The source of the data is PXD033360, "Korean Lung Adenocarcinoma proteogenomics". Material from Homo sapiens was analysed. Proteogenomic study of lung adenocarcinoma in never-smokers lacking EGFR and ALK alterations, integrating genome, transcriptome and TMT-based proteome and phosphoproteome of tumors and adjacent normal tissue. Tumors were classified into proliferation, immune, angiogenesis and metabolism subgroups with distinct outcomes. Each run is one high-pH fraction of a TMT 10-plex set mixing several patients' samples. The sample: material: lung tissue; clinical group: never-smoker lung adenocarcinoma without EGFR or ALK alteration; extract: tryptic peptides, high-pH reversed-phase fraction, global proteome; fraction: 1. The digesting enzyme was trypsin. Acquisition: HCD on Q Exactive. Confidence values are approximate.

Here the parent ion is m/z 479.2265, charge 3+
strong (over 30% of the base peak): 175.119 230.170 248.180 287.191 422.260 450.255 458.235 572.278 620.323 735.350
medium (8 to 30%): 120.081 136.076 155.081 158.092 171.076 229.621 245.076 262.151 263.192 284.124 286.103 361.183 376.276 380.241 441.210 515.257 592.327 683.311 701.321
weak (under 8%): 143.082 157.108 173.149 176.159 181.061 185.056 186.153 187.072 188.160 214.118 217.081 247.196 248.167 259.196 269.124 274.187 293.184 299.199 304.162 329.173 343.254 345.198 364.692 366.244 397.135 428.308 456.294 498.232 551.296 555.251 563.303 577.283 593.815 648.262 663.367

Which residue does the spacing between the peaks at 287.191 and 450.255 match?
gap=163.064; residue=tyrosine (Y); residue mass=163.063

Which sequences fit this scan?
(+229.16)-GYP(+15.99)GDEGGPGER (90%)

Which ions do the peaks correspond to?
175.119: y1 | 304.162: y2 | 361.183: y3 | 458.235: y4 | 229.621: y4++ | 515.257: y5 | 572.278: y6 | 701.321: y7 | 287.191: b1 | 450.255: b2 | 563.303: b3 | 620.323: b4 | 735.350: b5 | 157.108: y1-H2O | 158.092: y1-NH3 | 441.210: y4-NH3 | 498.232: y5-NH3 | 555.251: y6-NH3 | 683.311: y7-H2O | 259.196: a1 | 422.260: a2 | 592.327: a4 | 143.082: int P(+15.99)G-CO | 155.081: int GP | 171.076: int P(+15.99)G | 187.072: int EG | 217.081: int DE-CO | 245.076: int DE | 269.124: int GGPG | 284.124: int PGE | 286.103: int P(+15.99)GD | 136.076: immonium Y | 230.170: whole tag

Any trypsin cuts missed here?
No missed sites.